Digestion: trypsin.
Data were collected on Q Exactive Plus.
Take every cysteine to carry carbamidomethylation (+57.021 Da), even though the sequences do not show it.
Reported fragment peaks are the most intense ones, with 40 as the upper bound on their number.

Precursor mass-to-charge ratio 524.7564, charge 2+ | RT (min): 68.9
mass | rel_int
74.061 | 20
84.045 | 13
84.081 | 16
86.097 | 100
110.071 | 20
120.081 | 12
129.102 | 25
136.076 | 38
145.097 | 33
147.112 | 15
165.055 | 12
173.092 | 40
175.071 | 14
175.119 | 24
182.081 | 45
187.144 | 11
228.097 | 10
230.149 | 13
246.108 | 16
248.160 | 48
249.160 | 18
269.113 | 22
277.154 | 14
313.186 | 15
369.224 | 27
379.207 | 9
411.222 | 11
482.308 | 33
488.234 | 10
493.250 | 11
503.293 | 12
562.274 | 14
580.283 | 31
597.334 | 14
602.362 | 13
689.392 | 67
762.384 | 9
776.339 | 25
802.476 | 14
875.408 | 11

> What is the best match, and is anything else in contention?
HGLANSISSY (almost certain, 99%)

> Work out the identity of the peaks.
86.097: immonium L/I | 182.081: y1 | 136.076: immonium Y | 580.283: b6 | 269.113: y2 | 110.071: immonium H | 562.274: b6-H2O | 493.250: b5 | 379.207: b4 | 762.384: b8-H2O

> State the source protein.
Kalirin (Kalrn, A2CG49), residues 1374 to 1383; it is shared, with other genes numbering 1.

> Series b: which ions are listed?
b4, b5 and b6.